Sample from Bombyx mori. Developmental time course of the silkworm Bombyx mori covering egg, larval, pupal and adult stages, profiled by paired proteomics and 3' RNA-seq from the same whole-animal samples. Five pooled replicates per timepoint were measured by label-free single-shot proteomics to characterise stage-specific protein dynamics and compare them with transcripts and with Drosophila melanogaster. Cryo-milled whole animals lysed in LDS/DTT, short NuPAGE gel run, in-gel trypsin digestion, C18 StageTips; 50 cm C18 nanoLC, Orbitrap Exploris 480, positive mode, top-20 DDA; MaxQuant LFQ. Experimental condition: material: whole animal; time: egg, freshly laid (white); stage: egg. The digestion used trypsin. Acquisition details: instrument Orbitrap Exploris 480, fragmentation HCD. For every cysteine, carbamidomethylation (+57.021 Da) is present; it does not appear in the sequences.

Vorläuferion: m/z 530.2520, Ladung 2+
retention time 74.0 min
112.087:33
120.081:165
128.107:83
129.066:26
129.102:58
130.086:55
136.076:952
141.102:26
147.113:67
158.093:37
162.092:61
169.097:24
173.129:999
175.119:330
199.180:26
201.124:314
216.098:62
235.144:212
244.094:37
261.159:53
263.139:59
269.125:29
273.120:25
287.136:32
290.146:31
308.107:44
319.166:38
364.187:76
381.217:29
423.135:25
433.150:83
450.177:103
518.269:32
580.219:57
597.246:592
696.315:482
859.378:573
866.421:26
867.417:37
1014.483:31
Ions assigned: 112.087 -> immonium R-NH3, 120.081 -> immonium F, 136.076 -> immonium Y, 158.093 -> y1-NH3, 173.129 -> a2, 175.119 -> y1, 201.124 -> b2, 235.144 -> internal YV-CO, 263.139 -> internal YV, 273.120 -> y2-NH3, 290.146 -> y2, 308.107 -> internal FC, 364.187 -> b3, 423.135 -> internal FCD, 433.150 -> y3-NH3, 450.177 -> y3, 580.219 -> y4-NH3, 597.246 -> y4, 696.315 -> y5, 859.378 -> y6
Peptide: SLYVFCDR
Assignment confidence: firm
Mods: only the fixed ones; Molecular formula: C47H70N12O14S; Theoretical neutral mass: 1058.4855 Da; Share of listed intensity explained: 86%; Cleavages seen: 6 of 7; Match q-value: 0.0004; Measured neutral mass: 1058.489 Da; Order not shown by the fragments: S1-L2